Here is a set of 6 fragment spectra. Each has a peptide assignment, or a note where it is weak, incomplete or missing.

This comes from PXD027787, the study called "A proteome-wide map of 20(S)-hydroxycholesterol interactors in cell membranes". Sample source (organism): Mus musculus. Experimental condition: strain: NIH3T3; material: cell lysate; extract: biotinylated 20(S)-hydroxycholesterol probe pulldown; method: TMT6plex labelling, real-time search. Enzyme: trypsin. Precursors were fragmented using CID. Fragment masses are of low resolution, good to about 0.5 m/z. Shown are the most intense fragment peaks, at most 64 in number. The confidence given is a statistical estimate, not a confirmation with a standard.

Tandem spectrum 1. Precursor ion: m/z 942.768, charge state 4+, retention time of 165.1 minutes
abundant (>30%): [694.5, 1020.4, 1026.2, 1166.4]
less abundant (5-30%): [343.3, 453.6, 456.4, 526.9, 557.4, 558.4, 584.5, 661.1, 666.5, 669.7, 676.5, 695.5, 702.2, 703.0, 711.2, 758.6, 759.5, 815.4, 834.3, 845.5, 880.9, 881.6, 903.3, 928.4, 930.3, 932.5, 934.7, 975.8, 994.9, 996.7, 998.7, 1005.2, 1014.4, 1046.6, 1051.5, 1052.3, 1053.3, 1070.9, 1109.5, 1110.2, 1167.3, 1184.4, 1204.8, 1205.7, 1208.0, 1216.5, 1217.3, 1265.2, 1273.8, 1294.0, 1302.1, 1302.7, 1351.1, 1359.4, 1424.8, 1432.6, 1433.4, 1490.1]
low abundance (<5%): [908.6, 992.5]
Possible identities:
#1 (+229.16)-IITHPNFNGNTLDNDIMLIK(+229.16)LSSPATLNSR 0.99
Formula: C160[13C]8H277N43[15N]2O50S
Explained intensity: 35%
Bonds covered: 17 of 29
Organism: Sus scrofa
Assignments: 694.5 (b(4)) | 1109.5 (y(18)++) | 695.5 (b(4) isotope) | 758.6 (y(7)) | 1216.5 (y(20)++) | 880.9 (y(14)++) | 557.4 (b(3)) | 1302.1 (y(22)++) | 702.2 (y(11)++) | 453.6 (b(6)++) | 669.7 (b(10)++) | 1432.6 (y(24)++) | 666.5 (a(4)) | 932.5 (y(9)) | 676.5 (b(4)-H2O) | 834.3 (b(13)++) | 1051.5 (y(17)++) | 1005.2 (b(16)++) | 994.9 (y(16)++) | 845.5 (y(8)) | 456.4 (b(2)) | 526.9 (b(7)++) | 558.4 (b(3) isotope) | 1070.9 (b(17)++) | 343.3 (b(1))

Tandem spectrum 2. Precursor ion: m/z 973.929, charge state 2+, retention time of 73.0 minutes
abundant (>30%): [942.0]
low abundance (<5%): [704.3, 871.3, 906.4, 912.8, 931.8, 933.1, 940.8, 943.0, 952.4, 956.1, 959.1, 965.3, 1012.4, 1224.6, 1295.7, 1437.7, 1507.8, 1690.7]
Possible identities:
#1 (+229.16)-SEGGSGGNWYAM(+15.99)ENSR 0.60
Assignments: 1224.6 (b(10)) | 1295.7 (b(11))

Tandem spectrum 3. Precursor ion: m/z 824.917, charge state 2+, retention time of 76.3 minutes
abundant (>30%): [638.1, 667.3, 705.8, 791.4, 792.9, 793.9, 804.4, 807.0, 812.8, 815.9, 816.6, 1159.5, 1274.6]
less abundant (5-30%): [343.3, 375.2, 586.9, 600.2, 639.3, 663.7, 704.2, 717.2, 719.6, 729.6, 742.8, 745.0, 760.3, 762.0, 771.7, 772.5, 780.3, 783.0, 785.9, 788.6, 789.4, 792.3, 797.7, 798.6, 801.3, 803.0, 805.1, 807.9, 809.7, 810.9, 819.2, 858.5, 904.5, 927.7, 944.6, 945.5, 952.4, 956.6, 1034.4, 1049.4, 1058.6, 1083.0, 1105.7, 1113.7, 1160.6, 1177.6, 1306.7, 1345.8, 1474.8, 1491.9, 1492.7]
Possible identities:
#1 (+229.16)-LEQEESLTDAER 0.99
Formula: C65[13C]4H114N17[15N]O28
Explained intensity: 27%
Bonds covered: 10 of 11
Organism: Mus musculus
Assignments: 815.9 (precursor-H2O++) | 1274.6 (b(9)) | 791.4 (y(7)) | 375.2 (y(3)) | 858.5 (b(5)) | 1474.8 (b(11)) | 1345.8 (b(10)) | 1177.6 (y(10)) | 945.5 (b(6)) | 1306.7 (y(11)) | 729.6 (b(4)) | 1058.6 (b(7)) | 1049.4 (y(9)) | 343.3 (b(1)) | 792.3 (y(7) isotope)

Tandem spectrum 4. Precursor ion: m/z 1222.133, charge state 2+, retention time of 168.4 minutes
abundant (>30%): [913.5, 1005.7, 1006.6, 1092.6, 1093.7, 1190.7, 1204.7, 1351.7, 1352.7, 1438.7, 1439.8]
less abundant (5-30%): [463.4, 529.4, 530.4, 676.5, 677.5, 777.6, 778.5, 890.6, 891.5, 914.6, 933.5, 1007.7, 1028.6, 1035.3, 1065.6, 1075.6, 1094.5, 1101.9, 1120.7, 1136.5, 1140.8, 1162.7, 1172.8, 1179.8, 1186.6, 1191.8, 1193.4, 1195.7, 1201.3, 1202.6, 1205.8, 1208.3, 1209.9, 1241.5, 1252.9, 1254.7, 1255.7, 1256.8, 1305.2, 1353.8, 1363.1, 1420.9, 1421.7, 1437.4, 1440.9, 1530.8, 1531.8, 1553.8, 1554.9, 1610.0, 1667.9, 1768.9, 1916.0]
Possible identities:
#1 (+229.16)-LWFTLDSPPEDWTYSK(+229.16) 0.99
Formula: C111[13C]8H169N21[15N]2O32
Explained intensity: 51%
Bonds covered: 8 of 15
Organism: Mus musculus
Assignments: 1005.7 (b(6)) | 1439.8 (y(10) isotope) | 1006.6 (b(6) isotope) | 1438.7 (y(10)) | 1351.7 (y(9)) | 913.5 (y(5)) | 1092.6 (b(7)) | 914.6 (y(5) isotope) | 890.6 (b(5)) | 529.4 (b(2)) | 1553.8 (y(11)) | 777.6 (b(4) or y(11)++) | 676.5 (b(3) or y(9)++) | 1254.7 (y(8)) | 1530.8 (b(11)) | 1028.6 (y(6)) | 1421.7 (y(10)-NH3) | 891.5 (b(5) isotope) | 463.4 (y(2)) | 1075.6 (b(7)-NH3) | 530.4 (b(2) isotope)

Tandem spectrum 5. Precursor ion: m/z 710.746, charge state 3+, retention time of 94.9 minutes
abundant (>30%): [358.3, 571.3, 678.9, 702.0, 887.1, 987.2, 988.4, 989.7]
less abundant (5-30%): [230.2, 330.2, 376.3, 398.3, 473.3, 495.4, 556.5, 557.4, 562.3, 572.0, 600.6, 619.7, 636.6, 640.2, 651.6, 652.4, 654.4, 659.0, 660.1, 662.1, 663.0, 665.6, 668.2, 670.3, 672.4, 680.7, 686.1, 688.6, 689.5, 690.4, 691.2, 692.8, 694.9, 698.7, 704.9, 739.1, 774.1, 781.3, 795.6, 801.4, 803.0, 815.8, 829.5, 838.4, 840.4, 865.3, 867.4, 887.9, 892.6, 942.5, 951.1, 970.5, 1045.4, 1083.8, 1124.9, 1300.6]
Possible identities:
#1 (+229.16)-QPAQFPSRPPPPQPK(+229.16) 0.99
Formula: C93[13C]8H158N24[15N]2O24
Explained intensity: 37%
Bonds covered: 10 of 14
Organism: Mus musculus
Assignments: 887.1 (y(14)++) | 571.3 (b(8)++) | 358.3 (b(1)) | 704.9 (precursor-H2O+++) | 829.5 (b(13)++ or y(13)-H2O++) | 473.3 (y(2)) | 698.7 (y(4)) | 495.4 (y(7)++) | 803.0 (y(12)++) | 795.6 (y(5)) | 801.4 (b(5)) | 376.3 (y(1)) | 665.6 (y(10)++) | 739.1 (y(11)++) | 398.3 (y(5)++) | 654.4 (b(4)) | 892.6 (y(6))

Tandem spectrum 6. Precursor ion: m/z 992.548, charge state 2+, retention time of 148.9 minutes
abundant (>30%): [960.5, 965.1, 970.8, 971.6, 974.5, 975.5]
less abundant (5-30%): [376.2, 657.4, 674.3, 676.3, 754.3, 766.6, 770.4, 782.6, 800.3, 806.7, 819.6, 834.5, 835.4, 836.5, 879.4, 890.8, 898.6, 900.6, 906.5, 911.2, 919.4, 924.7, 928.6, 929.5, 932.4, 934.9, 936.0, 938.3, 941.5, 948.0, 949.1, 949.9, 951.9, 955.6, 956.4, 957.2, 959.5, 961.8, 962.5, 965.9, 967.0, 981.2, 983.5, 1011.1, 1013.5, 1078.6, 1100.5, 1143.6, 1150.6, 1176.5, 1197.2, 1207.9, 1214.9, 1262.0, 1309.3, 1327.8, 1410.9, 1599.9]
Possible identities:
#1 (+229.16)-AALGDLAGDSSLGLEPLR 0.90
Formula: C83[13C]4H147N22[15N]O29
Explained intensity: 18%
Bonds covered: 7 of 17
Organism: Mus musculus
Assignments: 971.6 (y(9)) | 983.5 (precursor-H2O++) | 657.4 (b(5)) | 1327.8 (y(13)) | 1013.5 (b(9)) | 1143.6 (y(11)) | 1599.9 (b(15)) | 770.4 (b(6)) | 1100.5 (b(10)) | 898.6 (b(8))